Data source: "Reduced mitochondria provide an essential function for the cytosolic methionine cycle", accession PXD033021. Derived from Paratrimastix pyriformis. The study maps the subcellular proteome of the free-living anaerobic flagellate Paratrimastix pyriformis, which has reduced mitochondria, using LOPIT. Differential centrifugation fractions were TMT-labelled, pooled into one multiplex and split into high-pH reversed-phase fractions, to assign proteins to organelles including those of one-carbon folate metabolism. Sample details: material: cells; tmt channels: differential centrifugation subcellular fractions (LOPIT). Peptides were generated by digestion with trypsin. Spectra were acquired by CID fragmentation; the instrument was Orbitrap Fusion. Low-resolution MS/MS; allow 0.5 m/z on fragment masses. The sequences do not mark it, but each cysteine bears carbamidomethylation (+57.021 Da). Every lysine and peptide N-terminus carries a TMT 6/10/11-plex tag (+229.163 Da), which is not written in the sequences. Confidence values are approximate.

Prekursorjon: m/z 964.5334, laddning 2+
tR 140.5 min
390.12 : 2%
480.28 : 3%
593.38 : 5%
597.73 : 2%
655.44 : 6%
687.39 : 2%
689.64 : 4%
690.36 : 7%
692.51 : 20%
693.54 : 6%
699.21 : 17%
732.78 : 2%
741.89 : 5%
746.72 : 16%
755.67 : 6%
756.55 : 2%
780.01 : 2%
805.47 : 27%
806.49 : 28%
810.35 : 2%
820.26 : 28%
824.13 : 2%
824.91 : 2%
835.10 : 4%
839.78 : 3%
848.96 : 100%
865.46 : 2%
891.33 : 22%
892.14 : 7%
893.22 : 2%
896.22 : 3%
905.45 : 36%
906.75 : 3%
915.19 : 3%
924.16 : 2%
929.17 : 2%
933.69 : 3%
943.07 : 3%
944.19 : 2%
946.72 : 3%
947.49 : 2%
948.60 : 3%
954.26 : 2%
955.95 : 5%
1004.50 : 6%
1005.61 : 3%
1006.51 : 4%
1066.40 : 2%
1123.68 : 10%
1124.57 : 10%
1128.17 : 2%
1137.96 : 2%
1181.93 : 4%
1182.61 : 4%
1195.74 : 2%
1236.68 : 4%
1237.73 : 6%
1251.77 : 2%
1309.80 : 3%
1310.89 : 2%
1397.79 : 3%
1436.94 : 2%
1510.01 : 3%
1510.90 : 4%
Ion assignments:
mz,ion
848.96,b_13++
905.45,b_14++
820.26,b_12++
805.47,b_5+
692.51,b_4+
699.21,b_10++
746.72,b_11-H2O++
1123.68,y_10+
693.54,b_4+ 13C
593.38,b_3+
1236.68,y_11+
1309.80,b_9+
480.28,b_2+
1510.01,b_11+
1310.89,b_9+ 13C
Possible sequences:
1) HILVLPYEDSIEGLT	0.99
Molecular formula: C86[13C]4H143N18[15N]O27; Monoisotopic mass: 1927.0505 Da; Precursor mass error: +0.9 ppm; Share of listed intensity explained: 57%; Organism: Paratrimastix pyriformis; Termini: one end was not made by the enzyme